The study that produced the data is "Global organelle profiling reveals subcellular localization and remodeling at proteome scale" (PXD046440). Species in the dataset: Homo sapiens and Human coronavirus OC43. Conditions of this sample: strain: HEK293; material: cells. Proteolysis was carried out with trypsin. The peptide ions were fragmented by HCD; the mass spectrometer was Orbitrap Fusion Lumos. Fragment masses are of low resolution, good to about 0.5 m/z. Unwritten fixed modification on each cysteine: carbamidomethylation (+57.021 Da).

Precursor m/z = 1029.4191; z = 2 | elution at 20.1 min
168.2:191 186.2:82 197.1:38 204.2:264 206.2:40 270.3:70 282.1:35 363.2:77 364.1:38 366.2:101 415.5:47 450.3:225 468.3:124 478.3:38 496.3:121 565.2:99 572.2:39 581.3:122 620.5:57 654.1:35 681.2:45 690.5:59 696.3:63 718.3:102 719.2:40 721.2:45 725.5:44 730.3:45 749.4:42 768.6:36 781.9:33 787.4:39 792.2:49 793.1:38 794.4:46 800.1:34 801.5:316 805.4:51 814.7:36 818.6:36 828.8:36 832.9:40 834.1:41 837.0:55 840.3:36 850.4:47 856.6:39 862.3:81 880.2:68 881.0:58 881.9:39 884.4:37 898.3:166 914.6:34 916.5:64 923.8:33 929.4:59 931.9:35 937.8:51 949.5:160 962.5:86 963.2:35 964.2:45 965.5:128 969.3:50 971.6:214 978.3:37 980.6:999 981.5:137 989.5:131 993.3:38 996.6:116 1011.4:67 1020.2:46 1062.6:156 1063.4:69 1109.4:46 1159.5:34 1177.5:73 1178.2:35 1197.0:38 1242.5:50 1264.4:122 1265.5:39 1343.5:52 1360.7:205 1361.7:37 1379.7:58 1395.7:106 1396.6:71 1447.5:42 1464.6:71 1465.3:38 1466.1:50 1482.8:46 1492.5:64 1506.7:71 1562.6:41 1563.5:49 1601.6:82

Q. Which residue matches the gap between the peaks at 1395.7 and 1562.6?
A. The gap equals 166.9 and corresponds to serine (S) with phosphorylation, which has a residue mass of 167.0.

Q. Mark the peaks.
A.
363.2	y(3) +SEK
450.3	y(4) +S
581.3	y(5) +M
718.3	y(6) +H
805.4	y(7) +S
862.3	y(8) +G
949.5	y(9) +S
1062.6	y(10) +L
1177.5	y(11) +D
1395.7	y(13) +MS
1562.6	y(14) +S[Phospho]
781.9	y(14) 2+
850.4	y(15) 2+ +H
929.4	y(17) 2+ +SA
496.3	b(5)
794.4	b(7) +S[Phospho]M
996.6	b(9) +SD
1109.4	b(10) +L
787.4	y(7)-H2O
1159.5	y(11)-H2O
1601.6	y(15)-H3PO4
801.5	y(15)-H3PO4 2+
270.3	b(3)-H2O
478.3	b(5)-H2O
565.2	b(6)-H3PO4
696.3	b(7)-H3PO4
898.3	b(9)-H3PO4
978.3	b(9)-H2O
1011.4	b(10)-H3PO4
1242.5	b(13)-H3PO4
1379.7	b(14)-H3PO4
468.3	a(5)
980.6	prec-H3PO4 2+
719.2	y(6) iso1
1063.4	y(10) iso1
1396.6	y(13) iso1
1563.5	y(14) iso1

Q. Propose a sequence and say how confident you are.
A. LSSAHS[Phospho]MSDLSGSHMSSEK, probability 98%

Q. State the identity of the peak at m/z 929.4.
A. For m/z 929.4, the assignment is y(17) 2+: the last 17 residues (SAHSMSDLSGSHMSSEK), charge 2+.

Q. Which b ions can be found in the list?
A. b5, b7, b9 and b10.

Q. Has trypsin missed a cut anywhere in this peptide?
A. The peptide contains none.

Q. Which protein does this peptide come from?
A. Rab11 family-interacting protein 2 (RAB11FIP2, Q7L804, Homo sapiens), residues 222 to 240.